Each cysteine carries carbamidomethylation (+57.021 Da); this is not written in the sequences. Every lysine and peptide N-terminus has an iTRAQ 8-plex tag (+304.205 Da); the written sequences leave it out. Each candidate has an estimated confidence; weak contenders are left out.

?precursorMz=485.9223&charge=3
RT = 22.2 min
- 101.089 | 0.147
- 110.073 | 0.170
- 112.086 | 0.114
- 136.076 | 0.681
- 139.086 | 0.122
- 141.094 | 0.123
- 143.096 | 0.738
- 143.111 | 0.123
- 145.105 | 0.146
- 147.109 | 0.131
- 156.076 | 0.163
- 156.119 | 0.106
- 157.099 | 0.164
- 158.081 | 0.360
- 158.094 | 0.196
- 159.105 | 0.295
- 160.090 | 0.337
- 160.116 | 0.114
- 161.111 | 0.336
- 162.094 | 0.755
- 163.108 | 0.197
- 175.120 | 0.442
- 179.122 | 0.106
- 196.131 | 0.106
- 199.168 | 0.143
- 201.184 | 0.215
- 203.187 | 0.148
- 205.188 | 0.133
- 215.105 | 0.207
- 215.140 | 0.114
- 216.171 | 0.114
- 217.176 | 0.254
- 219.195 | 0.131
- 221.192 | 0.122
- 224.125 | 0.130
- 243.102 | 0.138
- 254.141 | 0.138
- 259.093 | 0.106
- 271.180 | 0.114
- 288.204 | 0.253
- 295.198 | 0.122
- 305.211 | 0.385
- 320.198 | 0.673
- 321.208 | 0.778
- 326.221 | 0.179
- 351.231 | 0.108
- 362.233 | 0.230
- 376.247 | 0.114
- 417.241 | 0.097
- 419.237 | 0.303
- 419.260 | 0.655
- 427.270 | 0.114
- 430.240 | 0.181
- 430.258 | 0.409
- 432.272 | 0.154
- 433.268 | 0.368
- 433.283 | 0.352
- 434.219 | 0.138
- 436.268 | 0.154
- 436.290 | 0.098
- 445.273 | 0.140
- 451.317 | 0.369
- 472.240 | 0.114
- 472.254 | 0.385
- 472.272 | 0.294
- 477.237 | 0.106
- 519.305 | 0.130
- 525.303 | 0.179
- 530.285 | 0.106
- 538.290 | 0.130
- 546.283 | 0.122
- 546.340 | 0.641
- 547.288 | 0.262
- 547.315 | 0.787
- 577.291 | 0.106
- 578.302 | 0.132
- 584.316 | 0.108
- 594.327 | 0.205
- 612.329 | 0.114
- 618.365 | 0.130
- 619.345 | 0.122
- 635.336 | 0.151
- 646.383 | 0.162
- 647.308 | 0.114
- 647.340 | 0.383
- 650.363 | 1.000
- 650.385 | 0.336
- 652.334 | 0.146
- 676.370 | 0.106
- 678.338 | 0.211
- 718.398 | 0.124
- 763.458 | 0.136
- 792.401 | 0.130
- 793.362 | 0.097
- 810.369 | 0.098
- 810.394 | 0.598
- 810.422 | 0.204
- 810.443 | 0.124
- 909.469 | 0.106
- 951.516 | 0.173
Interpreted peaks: 175.120 y1 +R | 288.204 y2 +L | 417.241 y3 +E | 546.283 y4 +E | 647.340 y5 +T | 810.394 y6 +Y | 909.469 y7 +V | 419.260 b1 +N | 547.315 b2 +Q | 646.383 b3 +V | 158.094 y1-17 | 271.180 y2-17 | 792.401 y6-18 | 793.362 y6-17 | 530.285 b2-17 | 112.086 immonium R-17 | 136.076 immonium Y | 305.211 cleaved tag
Peptide: NQVYTEELR
Chance of being right: 90%
Other possibilities: none
Mods: only the fixed ones | Chemical formula: C56[13C]7H102N17[15N]O21 | Calculated monoisotopic mass: 1454.7672 Da | Explained intensity: 23% | Bond coverage: 8 of 8 | Protein: Beta-hexosaminidase subunit beta (HEXB, P49614) | Protein's organism: Felis catus

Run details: Taxonomy: Felis catus. Recorded for this sample: time: 7 days post-infection. enzyme=trypsin. Instrument for these spectra: TripleTOF 5600.